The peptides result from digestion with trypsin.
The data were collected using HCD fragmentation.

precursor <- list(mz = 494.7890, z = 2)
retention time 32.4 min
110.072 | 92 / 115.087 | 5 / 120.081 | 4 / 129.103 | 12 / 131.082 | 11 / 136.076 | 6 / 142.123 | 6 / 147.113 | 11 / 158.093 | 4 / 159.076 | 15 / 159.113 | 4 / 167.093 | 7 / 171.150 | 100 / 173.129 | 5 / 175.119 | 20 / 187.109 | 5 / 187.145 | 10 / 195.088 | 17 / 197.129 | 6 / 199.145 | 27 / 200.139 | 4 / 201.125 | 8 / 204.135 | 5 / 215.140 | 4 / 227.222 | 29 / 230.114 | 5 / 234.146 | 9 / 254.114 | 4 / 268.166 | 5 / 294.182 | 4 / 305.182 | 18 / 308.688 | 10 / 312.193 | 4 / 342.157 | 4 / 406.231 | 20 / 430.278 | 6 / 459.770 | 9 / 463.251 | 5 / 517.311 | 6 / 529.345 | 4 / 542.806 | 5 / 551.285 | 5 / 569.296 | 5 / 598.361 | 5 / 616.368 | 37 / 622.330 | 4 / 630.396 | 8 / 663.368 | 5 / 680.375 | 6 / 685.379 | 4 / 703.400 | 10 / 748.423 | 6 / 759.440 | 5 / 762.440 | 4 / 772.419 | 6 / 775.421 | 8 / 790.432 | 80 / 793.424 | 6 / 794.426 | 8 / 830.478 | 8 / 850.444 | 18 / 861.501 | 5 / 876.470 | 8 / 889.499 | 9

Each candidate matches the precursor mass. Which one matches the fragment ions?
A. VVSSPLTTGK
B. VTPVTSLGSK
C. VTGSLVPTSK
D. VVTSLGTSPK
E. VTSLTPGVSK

Answer A: VVSSPLTTGK. A count of matched b and y ions gives 10 for A, 4 for B, 4 for C, 4 for D and 4 for E.

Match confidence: 99%
Peak identities:
* 129.103 = y1-H2O
* 131.082 = internal TG-CO
* 147.113 = y1
* 159.076 = internal TG
* 171.150 = a2
* 187.109 = y2-NH3
* 187.145 = internal LT-CO
* 197.129 = internal LT-H2O
* 199.145 = b2
* 204.135 = y2
* 215.140 = internal LT
* 268.166 = b3-H2O
* 294.182 = internal PLT-H2O
* 305.182 = y3
* 308.688 = y6(2+)
* 312.193 = internal PLT
* 406.231 = y4
* 598.361 = y6-H2O
* 616.368 = y6
* 703.400 = y7
* 772.419 = y8-H2O
* 790.432 = y8
* 889.499 = y9